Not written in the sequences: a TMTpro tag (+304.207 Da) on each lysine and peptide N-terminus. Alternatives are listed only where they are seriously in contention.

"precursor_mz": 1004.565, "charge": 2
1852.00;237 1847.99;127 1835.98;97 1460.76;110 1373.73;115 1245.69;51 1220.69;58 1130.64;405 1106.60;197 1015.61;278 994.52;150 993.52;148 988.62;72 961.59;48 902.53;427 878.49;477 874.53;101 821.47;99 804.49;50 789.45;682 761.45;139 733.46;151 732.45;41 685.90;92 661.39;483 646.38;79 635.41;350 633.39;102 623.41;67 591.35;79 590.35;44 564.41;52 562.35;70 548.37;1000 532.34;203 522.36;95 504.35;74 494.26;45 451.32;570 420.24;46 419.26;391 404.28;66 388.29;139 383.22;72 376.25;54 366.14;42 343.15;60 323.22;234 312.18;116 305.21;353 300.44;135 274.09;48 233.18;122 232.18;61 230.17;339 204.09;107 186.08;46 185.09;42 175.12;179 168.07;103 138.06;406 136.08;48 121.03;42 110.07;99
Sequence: NLEQILN[Deamidated]GGESPK
Confidence in the match: 0.99
Formula: C75[13C]14H148N18[15N]4O29 | Share of listed intensity explained: 63% | Bonds covered: 11 of 12 | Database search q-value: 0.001 | Taxon: Homo sapiens | Observed mass: 2007.115 Da
Peaks accounted for: 548.37 y2 | 789.45 b4 | 451.32 y1 | 661.39 b3 | 878.49 y6 | 902.53 b5 | 1130.64 b7 | 419.26 b1 | 305.21 cleaved tag | 635.41 y3 | 1015.61 b6 | 532.34 b2 | 1106.60 y8 | 994.52 y7 isotope | 993.52 y7 | 761.45 a4 | 1373.73 b10 | 1460.76 b11 | 633.39 a3 | 874.53 a5 | 821.47 y5 | 504.35 a2 | 185.09 internal-SP

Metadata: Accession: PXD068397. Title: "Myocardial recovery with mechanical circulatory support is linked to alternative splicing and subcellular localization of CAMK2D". Sampled organism(s): Homo sapiens. The peptides result from digestion with trypsin. Instrument of acquisition: Q Exactive HF-X. The software merged each recognised isotope cluster into one peak at charge 1.